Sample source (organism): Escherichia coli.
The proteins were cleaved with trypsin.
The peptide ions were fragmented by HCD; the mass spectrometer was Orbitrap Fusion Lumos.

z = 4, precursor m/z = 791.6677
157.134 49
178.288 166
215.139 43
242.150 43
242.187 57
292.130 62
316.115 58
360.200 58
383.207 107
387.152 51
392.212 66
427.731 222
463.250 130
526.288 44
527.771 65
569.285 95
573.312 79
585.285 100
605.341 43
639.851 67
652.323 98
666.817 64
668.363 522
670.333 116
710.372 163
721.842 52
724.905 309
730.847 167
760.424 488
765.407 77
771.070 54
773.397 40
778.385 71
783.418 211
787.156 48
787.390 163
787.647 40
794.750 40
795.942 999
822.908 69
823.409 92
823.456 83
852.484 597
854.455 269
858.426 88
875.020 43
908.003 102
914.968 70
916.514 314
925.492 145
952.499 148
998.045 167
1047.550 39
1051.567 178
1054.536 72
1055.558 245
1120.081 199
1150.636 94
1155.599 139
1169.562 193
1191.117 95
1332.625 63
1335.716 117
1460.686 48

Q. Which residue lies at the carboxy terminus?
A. Arginine, R.

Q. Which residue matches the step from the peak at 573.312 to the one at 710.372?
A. Delta = 137.060; match: histidine (H) (residue mass 137.059).

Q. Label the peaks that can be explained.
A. 360.200 y3; 573.312 y5; 710.372 y6; 823.456 y7; 952.499 y8; 1051.567 y9; 526.288 y9++; 1150.636 y10; 639.851 y11++; 1335.716 y12; 668.363 y12++; 724.905 y13++; 760.424 y14++; 795.942 y15++; 852.484 y16++; 916.514 y17++; 998.045 y18++; 1055.558 y19++; 1120.081 y20++; 1155.599 y21++; 1191.117 y22++; 569.285 b6; 670.333 b7; 783.418 b8; 392.212 b8++; 854.455 b9; 427.731 b9++; 925.492 b10; 463.250 b10++; 1054.536 b11; 527.771 b11++; 1169.562 b12; 585.285 b12++; 1332.625 b13; 666.817 b13++; 1460.686 b14; 730.847 b14++; 787.390 b15++; 822.908 b16++; 858.426 b17++; 914.968 b18++; 908.003 y17-NH3++; 652.323 b7-H2O; 765.407 b8-H2O; 383.207 b8-H2O++; 721.842 b14-H2O++; 778.385 b15-H2O++; 787.156 precursor-H2O++++; 215.139 int. TL; 242.150 int. QL; 292.130 int. YQ; 316.115 int. AED; 387.152 int. AAED; 823.409 b16++ iso1

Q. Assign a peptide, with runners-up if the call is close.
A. GHAGFVTLAAEDYQLAALGQVVELHNVGQR (99%)